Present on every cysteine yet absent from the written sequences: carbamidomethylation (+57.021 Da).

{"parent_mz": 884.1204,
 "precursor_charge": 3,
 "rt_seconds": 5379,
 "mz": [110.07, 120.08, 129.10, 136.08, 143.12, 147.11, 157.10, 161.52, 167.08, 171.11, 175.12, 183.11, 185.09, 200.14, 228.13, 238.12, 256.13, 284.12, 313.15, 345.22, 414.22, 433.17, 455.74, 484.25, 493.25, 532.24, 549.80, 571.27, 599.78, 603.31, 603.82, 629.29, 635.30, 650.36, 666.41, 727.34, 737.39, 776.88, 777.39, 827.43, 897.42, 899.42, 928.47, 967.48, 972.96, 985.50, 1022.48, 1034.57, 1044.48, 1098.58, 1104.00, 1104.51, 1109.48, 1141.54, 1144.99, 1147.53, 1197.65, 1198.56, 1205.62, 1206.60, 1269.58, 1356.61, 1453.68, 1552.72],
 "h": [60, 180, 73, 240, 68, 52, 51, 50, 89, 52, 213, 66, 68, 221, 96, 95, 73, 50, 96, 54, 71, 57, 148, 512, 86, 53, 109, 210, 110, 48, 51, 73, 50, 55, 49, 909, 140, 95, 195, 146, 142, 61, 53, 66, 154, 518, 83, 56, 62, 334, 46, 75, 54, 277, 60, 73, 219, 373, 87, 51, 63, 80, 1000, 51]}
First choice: VPM(ox)TSPVVTGIVPSAGPFCSSAFAVR (prob. 98%)
Chemical formula: C118H188N30O35S2
Calculated mass: 2649.3295 Da
Precursor mass error: +3.7 ppm
Intensity explained: 67%
Bond coverage: 17 of 25
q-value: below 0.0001
Fragment matches:
1453.68  y(14)
727.34  y(14)^2
985.50  b(10)
1198.56  y(11)
1098.58  b(11)
1141.54  y(10)
1197.65  b(12)
175.12  y(1)
571.27  y(10)^2
120.08  F immonium
827.43  b(8)
897.42  y(8)
737.39  y(7)
599.78  y(11)^2
313.15  internal-PSAG
776.88  y(15)^2
238.12  internal-PSA-18
167.08  internal-SP-18
1356.61  y(13)
629.29  b(6)
256.13  internal-PSA
185.09  internal-SP
143.12  internal-GI-28
967.48  b(10)-18
1269.58  y(12)
1044.48  y(9)
433.17  internal-PM(ox)TS
650.36  y(6)
345.22  y(3)
928.47  b(9)
532.24  b(5)
171.11  internal-GI
157.10  internal-SP-28
635.30  y(12)^2

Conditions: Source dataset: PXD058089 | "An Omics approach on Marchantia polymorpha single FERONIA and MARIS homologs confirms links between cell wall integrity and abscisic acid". The analysed material came from Marchantia polymorpha. Conditions of this sample: run type: fraction series; material: thallus with rhizoids; pooled conditions: Tak-1, Tak-2, Mpfer-1, Mpmri-1; extract: strong cation exchange fractionation; fraction: SCX fraction 8. Enzymatic digestion was performed using trypsin. Tandem mass spectra were obtained on Q Exactive Plus by means of HCD fragmentation.